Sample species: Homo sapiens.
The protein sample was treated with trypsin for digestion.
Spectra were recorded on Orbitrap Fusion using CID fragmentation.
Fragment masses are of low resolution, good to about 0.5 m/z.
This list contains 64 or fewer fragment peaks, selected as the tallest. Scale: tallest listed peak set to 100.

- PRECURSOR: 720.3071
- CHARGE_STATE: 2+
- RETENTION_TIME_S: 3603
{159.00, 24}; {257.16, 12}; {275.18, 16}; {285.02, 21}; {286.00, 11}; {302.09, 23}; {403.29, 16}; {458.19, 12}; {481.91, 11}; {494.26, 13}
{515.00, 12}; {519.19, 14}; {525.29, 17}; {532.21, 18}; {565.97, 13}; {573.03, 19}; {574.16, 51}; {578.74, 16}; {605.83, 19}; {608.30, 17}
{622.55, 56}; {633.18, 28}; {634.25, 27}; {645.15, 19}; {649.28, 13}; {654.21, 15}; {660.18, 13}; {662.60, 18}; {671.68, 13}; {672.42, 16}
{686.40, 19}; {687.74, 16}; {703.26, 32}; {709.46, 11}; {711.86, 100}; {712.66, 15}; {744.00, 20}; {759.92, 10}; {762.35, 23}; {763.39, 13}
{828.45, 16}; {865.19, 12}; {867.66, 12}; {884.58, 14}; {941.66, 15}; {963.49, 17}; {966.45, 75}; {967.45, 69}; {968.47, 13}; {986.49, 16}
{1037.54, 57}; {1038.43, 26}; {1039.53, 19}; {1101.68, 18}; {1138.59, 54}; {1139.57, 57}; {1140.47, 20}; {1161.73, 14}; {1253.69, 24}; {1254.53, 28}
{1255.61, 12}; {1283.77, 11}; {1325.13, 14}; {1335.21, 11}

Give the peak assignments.
275.18: y2 | 519.19: y4 | 633.18: y5 | 762.35: y6 | 966.45: y8 | 1037.54: y9 | 1138.59: y10 | 1253.69: y11 | 302.09: b2 | 403.29: b3 | 257.16: y2-H2O | 660.18: b6-H2O | 763.39: y6 13C | 1038.43: y9 13C

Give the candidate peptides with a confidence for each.
1) WDTAGFENEDQK (firm, 99%)

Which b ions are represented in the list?
b2 and b3.

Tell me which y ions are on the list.
y2, y4, y5, y6, y8, y9, y10 and y11.